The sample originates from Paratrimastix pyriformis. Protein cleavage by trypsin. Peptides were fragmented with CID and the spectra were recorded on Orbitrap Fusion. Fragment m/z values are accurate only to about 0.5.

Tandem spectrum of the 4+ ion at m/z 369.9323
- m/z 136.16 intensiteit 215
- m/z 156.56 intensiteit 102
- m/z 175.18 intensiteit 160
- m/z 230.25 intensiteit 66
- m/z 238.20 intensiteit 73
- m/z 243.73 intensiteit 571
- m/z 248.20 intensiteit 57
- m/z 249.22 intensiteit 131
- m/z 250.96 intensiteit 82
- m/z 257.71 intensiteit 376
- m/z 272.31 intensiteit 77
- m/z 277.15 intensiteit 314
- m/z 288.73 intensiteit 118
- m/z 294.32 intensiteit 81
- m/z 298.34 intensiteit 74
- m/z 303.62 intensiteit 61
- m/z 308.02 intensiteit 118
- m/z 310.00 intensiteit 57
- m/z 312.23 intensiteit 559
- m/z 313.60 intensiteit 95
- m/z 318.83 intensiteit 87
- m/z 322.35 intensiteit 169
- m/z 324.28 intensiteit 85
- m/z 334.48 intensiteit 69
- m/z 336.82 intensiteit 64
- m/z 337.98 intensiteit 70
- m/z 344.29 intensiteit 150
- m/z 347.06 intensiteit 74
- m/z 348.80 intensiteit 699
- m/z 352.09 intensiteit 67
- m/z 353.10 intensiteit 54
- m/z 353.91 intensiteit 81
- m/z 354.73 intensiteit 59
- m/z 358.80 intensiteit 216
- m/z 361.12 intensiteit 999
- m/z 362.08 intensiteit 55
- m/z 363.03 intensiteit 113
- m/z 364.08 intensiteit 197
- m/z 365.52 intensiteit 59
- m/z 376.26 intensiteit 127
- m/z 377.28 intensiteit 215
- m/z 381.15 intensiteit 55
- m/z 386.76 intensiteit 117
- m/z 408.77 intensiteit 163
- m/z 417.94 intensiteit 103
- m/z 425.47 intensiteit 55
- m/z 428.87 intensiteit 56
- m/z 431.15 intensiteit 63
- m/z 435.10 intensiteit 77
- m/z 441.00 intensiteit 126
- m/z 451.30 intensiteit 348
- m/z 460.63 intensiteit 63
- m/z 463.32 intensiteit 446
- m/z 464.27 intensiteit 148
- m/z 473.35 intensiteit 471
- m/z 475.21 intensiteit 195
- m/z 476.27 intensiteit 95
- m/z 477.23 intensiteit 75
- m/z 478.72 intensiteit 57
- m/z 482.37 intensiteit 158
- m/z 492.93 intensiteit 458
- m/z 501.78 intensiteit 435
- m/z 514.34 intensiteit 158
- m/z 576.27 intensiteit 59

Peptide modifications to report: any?
Yes. To be listed: a TMT 6/10/11-plex tag on the N-terminus.

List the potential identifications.
(tmt)-FHEEETYHR 0.99

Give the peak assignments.
y1 175.18
y2 312.23
y3 475.21
y3^2+ 238.20
y4 576.27
y4^2+ 288.73
y6^2+ 417.94
y7^2+ 482.37
b1 377.28
b2 514.34
b2^2+ 257.71
b3^2+ 322.35
b4^2+ 386.76
b5^2+ 451.30
b6^2+ 501.78
b6-H2O^2+ 492.93
imm Y 136.16

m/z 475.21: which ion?
At m/z 475.21 the ion is y3, which denotes the last 3 residues (YHR), charge 1+.